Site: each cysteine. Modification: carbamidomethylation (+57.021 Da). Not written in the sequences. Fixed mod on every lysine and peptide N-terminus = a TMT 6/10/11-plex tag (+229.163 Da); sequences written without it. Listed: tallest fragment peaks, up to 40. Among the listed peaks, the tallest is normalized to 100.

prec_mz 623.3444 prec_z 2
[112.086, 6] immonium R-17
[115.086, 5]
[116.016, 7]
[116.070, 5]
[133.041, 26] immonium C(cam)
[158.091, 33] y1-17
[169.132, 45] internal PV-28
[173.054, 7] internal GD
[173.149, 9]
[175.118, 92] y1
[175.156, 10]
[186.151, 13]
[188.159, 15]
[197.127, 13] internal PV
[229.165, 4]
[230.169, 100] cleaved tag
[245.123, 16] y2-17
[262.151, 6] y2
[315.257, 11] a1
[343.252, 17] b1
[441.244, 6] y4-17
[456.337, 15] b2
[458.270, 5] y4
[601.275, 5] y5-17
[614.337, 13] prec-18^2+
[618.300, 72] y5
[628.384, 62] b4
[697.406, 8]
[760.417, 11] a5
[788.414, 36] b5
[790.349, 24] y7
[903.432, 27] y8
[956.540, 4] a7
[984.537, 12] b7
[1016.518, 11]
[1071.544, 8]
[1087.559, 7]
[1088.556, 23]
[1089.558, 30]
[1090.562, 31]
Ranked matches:
1. LLGDCPVSR, probability 0.99
Elemental formula: C50[13C]4H93N14[15N]O16S; Monoisotopic mass: 1244.6750 Da; Precursor mass error: -0.6 ppm; Intensity explained: 78%; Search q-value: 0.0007; From protein: Uncharacterized protein (HaLaN_22948, A0A699ZQU2); Protein positions: 209-217; Order not shown by the fragments: G3-D4, P6-V7

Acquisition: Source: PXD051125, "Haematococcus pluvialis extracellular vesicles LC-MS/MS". Protein cleavage by trypsin.